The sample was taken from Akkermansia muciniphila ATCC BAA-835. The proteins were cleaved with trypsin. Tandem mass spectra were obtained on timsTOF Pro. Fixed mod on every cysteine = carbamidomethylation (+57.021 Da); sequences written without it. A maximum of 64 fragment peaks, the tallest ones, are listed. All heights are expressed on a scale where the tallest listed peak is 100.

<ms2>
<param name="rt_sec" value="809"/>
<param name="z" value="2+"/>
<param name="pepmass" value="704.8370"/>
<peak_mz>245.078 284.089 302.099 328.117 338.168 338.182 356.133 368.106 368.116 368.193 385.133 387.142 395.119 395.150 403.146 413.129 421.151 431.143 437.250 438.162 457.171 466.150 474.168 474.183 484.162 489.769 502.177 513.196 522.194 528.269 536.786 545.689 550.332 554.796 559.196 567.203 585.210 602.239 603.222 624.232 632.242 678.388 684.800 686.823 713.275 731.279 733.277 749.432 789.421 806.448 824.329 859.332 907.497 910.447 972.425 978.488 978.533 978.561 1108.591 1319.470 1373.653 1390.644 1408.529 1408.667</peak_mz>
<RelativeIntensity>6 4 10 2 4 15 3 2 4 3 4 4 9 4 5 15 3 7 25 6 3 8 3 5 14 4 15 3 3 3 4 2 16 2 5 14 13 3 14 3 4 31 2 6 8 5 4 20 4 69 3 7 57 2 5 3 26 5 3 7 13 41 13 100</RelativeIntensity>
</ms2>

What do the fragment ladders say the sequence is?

A neutral mass of 1407.659 Da follows from the precursor at m/z 704.8370 with charge 2+.

The y-ion series, read from the C-terminus, with a start of 19.018 (water plus a proton):
y2 338.182: +319.164 = a gap, perhaps R + Y
y3 437.250: +99.068 = V
y4 550.332: +113.082 = L/I
y5 678.388: +128.056 = Q
y6 749.432: +71.044 = A
y7 806.448: +57.016 = G
y8 907.497: +101.049 = T
y9 978.533: +71.036 = A
Gap from the last y ion to MH+: 430.13 = a gap, left open

b series, N-terminal end first, starting from the mass of a proton (1.007):
b 302.099: +301.092 = a gap, perhaps D + W
b 431.143: +129.044 = E
b 502.177: +71.034 = A
b 603.222: +101.045 = T
b 731.279: +128.057 = a gap, perhaps Q, or A + G
b 859.332: +128.053 = Q
b 972.425: +113.093 = L/I
End of the b ladder to MH+ - H2O: 418.23 = a gap, left open

The steps fix <gap 301.092>EATGAQLV<gap 319.164>, where a mass stands for residues that they leave open. Read L as L or I.

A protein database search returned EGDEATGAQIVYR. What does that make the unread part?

301.092 = EGD (calculated 301.091)
319.164 = YR (calculated 319.164)
Its calculated mass is 1407.663 Da, and the precursor gives 1407.659.

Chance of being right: 0.99
Annotated peaks: y2+ 338.18, y3+ 437.25, y4+ 550.33, y5+ 678.39, y6+ 749.43, y7+ 806.45, y8+ 907.50, y9+ 978.53, y9++ 489.77, b3+ 302.10, b4+ 431.14, b5+ 502.18, b6+ 603.22, b8+ 731.28, b9+ 859.33, b10+ 972.43, y7-NH3+ 789.42, b3-H2O+ 284.09, b4-H2O+ 413.13, b5-H2O+ 484.16, b6-H2O+ 585.21, b8-H2O+ 713.28, a4+ 403.15, a5+ 474.18, p+ 1408.67, int(DE) 245.08